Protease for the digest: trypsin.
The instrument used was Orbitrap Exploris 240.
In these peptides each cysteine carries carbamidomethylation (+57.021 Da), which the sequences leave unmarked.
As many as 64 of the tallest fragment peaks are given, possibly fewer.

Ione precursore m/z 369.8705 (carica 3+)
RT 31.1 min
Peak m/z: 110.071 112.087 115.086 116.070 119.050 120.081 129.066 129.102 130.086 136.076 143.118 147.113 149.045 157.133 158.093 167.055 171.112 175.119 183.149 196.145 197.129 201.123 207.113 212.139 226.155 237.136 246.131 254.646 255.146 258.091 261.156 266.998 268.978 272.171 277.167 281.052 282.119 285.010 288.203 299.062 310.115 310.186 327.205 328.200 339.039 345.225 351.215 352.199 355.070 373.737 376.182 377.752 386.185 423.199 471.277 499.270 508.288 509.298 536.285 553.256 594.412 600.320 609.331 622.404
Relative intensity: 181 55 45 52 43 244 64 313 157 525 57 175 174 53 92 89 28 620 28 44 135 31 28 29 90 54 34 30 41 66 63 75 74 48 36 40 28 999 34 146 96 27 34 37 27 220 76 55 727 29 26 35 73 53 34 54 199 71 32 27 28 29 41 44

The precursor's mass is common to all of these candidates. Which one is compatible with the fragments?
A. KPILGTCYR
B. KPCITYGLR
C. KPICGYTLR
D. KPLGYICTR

B, peptide KPCITYGLR.

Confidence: near certain
Peak assignments: 112.09 [imm. R-NH3], 136.08 [imm. Y], 158.09 [y_1-NH3], 175.12 [y_1], 226.16 [b_2], 246.13 [y_4-NH3++], 254.65 [y_4++], 288.20 [y_2], 328.20 [y_3-NH3], 345.23 [y_3], 386.19 [b_3], 471.28 [a_4], 499.27 [b_4], 508.29 [y_4], 600.32 [b_5], 609.33 [y_5]